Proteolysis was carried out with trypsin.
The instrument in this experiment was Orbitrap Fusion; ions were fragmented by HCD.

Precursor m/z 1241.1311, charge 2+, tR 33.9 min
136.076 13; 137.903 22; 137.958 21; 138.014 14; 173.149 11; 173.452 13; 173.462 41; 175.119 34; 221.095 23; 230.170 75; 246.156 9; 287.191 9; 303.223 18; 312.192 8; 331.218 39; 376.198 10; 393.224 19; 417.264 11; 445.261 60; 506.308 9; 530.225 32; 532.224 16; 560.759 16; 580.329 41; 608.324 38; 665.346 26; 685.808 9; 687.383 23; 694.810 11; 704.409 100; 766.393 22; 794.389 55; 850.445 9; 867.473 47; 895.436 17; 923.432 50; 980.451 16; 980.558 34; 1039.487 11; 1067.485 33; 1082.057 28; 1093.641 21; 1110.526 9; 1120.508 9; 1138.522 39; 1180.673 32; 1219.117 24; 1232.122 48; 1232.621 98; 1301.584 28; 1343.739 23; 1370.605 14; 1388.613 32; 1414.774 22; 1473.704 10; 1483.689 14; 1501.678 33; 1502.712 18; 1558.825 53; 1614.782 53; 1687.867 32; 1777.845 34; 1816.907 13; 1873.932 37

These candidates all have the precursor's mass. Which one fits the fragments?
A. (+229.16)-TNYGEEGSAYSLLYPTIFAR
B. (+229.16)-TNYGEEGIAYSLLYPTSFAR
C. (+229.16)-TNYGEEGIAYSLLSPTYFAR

Candidate A. In terms of matched b and y ions, the counts are 28 for A, 14 for B and 14 for C.

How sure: 0.99
Marked peaks:
  136.076 imm(Y)
  175.119 y1
  230.170 intact tag
  246.156 y2
  303.223 a1
  312.192 internal PTI
  331.218 b1
  376.198 y3-NH3
  393.224 y3
  417.264 a2
  445.261 b2
  506.308 y4
  580.329 a3
  608.324 b3
  665.346 b4
  687.383 y6-NH3
  704.409 y6
  766.393 a5
  794.389 b5
  850.445 y7-NH3
  867.473 y7
  895.436 a6
  923.432 b6
  980.451 b7
  980.558 y8
  1039.487 a8
  1067.485 b8
  1093.641 y9
  1110.526 a9
  1120.508 b9-H2O
  1138.522 b9
  1180.673 y10
  1232.122 prec-H2O²⁺
  1232.621 prec-NH3²⁺
  1301.584 b10
  1343.739 y11
  1370.605 b11-H2O
  1388.613 b11
  1414.774 y12
  1483.689 b12-H2O
  1558.825 y14
  1614.782 b13
  1687.867 y15
  1777.845 b14
  1816.907 y16
  1873.932 y17